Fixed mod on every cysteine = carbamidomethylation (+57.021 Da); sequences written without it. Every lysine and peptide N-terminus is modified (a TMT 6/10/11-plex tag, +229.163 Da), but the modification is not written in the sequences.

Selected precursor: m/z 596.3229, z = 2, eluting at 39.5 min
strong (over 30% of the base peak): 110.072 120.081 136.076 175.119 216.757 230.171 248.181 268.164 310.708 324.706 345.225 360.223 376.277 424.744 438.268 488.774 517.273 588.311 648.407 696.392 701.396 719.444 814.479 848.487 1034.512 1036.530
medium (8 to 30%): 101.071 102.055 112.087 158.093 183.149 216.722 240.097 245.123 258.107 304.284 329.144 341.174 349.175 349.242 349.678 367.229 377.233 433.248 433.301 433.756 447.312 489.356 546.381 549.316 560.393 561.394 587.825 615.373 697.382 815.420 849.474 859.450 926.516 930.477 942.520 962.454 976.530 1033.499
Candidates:
1. FTAFYASR (confidence 0.99)
Mods: only the fixed ones
Monoisotopic mass: 1190.6287 Da
Intensity explained: 24%
Bond coverage: 6 of 7
Residues the ladder does not order: T2-A3
Labelled peaks:
Imm-R-NH3: 112.087
Imm-F: 120.081
Imm-Y: 136.076
y1-NH3: 158.093
y1: 175.119
tag ion: 230.171
y2-NH3: 245.123
y6-NH3++: 349.175
a1: 349.242
b1: 377.233
b3: 549.316
b4: 696.392
y7: 815.420
b5: 859.450
b6: 930.477

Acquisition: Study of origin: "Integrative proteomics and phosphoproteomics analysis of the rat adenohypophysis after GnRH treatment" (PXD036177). Sample origin: Rattus norvegicus. Experimental condition: material: adenohypophysis; multiplexed conditions: negative control and GnRH (gonadorelin) treated. The peptides result from digestion with trypsin. Instrument: Q Exactive HF; fragmentation: HCD.